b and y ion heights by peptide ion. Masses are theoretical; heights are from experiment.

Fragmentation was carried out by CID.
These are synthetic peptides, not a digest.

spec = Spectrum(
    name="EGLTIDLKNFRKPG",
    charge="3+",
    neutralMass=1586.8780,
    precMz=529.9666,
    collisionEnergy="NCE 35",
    peaks=[(173.092,29,"y2+"),(187.071,54,"b2+"),(229.148,10,"y4++"),(300.155,146,"b3+"),(301.187,20,"y3+"),(302.682,13,"y5++"),(359.703,159,"y6++"),(401.203,35,"b4+"),(423.751,136,"y7++"),(435.750,91,"b8++"),(457.288,24,"y4+"),(480.293,896,"y8++"),(492.772,533,"b9++"),(514.287,35,"b5+"),(537.806,832,"y9++"),(566.306,2,"b10++"),(594.348,1000,"y10++"),(604.357,12,"y5+"),(629.314,31,"b6+"),(644.872,603,"y11++"),(701.414,246,"y12++"),(708.404,24,"b12++"),(718.399,30,"y6+"),(729.925,82,"y13++"),(742.398,10,"b7+"),(846.494,18,"y7+"),(870.493,215,"b8+")]
)

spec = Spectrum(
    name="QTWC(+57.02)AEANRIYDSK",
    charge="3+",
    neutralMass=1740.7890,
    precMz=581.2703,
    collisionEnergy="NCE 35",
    peaks=[(175.090,13,"y3++"),(230.114,47,"b2+"),(234.145,1000,"y2+"),(256.621,2,"y4++"),(313.163,13,"y5++"),(349.172,35,"y3+"),(391.214,67,"y6++"),(416.193,219,"b3+"),(448.235,146,"y7++"),(483.754,540,"y8++"),(512.235,157,"y4+"),(548.275,727,"y9++"),(559.246,208,"b9++"),(583.794,60,"y10++"),(615.788,62,"b10++"),(625.319,85,"y5+"),(647.261,4,"b5+"),(663.809,917,"y11++"),(754.833,974,"b12++"),(756.849,718,"y12++"),(776.303,38,"b6+"),(781.420,7,"y6+"),(798.349,57,"b13++"),(807.372,122,"y13++"),(847.340,23,"b7+"),(895.463,26,"y7+"),(966.500,46,"y8+"),(1095.543,4,"y9+")]
)

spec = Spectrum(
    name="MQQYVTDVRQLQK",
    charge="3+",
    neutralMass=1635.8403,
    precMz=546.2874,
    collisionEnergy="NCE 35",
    peaks=[(260.106,88,"b2+"),(275.171,5,"y2+"),(336.711,2,"y5++"),(386.245,271,"y6++"),(388.165,31,"b3+"),(388.255,31,"y3+"),(443.759,8,"y7++"),(494.283,52,"y8++"),(516.314,11,"y4+"),(543.817,1,"y9++"),(551.228,6,"b4+"),(561.274,2,"b9++"),(625.303,156,"b10++"),(625.349,156,"y10++"),(650.297,16,"b5+"),(672.415,6,"y5+"),(689.378,1000,"y11++"),(751.344,4,"b6+"),(753.407,194,"y12++"),(771.484,9,"y6+"),(866.371,47,"b7+"),(886.510,5,"y7+"),(965.440,1,"b8+"),(987.558,4,"y8+"),(1086.627,2,"y9+"),(1121.541,1,"b9+"),(1249.599,1,"b10+"),(1249.690,1,"y10+"),(1362.683,1,"b11+")]
)